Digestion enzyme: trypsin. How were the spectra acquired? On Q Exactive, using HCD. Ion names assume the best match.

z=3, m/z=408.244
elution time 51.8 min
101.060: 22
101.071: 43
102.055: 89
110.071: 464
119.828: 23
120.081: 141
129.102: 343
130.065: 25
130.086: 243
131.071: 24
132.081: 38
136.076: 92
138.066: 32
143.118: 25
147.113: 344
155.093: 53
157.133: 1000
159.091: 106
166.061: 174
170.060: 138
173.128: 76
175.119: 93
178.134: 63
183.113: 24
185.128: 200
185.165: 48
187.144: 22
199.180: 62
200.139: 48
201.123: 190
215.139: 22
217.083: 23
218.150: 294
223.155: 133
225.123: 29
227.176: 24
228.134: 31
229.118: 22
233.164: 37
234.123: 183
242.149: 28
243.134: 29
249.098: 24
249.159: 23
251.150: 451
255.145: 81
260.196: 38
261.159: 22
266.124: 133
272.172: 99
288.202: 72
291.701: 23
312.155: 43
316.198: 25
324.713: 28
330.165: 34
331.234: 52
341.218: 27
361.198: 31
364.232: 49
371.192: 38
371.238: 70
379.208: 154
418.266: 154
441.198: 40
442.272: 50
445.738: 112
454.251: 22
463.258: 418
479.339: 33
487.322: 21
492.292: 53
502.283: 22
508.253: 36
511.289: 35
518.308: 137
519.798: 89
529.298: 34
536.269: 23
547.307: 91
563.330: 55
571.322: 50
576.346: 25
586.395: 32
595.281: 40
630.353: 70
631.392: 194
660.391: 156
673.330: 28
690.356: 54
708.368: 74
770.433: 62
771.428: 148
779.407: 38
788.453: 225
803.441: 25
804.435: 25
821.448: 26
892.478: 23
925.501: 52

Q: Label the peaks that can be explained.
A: 101.071 [imm Q]; 102.055 [imm E]; 110.071 [imm H]; 129.102 [y1-H2O]; 130.086 [y1-NH3]; 147.113 [y1]; 157.133 [a2]; 185.128 [b2]; 199.180 [internal LL-CO]; 200.139 [y2-H2O]; 201.123 [y2-NH3]; 215.139 [internal LE-CO]; 217.083 [internal ES]; 218.150 [y2]; 223.155 [internal LH-CO]; 225.123 [internal LE-H2O]; 227.176 [internal LL]; 242.149 [internal QL]; 243.134 [internal LE]; 251.150 [internal LH]; 266.124 [internal HQ]; 312.155 [internal LES-H2O]; 330.165 [internal LES]; 331.234 [y3]; 364.232 [internal LLH]; 371.192 [internal QLE]; 379.208 [internal LHQ]; 418.266 [y4]; 454.251 [y8-H2O 2+]; 463.258 [y8 2+]; 492.292 [internal LLHQ]; 508.253 [internal HQLE]; 511.289 [y9-NH3 2+]; 519.798 [y9 2+]; 529.298 [y5-H2O]; 547.307 [y5]; 563.330 [b5]; 576.346 [y10 2+]; 660.391 [y6]; 770.433 [y7-H2O]; 771.428 [y7-NH3]; 788.453 [y7]; 925.501 [y8]

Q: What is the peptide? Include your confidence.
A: ALLHQLESLAK (99%)